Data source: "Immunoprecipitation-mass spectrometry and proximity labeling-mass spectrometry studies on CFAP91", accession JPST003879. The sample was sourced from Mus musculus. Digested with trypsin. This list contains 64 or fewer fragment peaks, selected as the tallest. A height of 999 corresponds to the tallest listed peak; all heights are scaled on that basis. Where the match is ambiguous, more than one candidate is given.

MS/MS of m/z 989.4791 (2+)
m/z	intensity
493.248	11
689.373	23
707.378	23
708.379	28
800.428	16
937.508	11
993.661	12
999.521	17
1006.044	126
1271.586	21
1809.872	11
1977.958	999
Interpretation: (cam)-IHGQTIPSDGDIFTYTR (30%); or IH(cam)GQTIPSDGDIFTYTR (10%)
The doubt is over which residue is modified.
Measured neutral mass: 1976.944 Da
Ion assignments (best match):
  1977.958 p
  689.373 b6-H2O
  707.378 b6
  1271.586 y11
  800.428 y6
  493.248 b4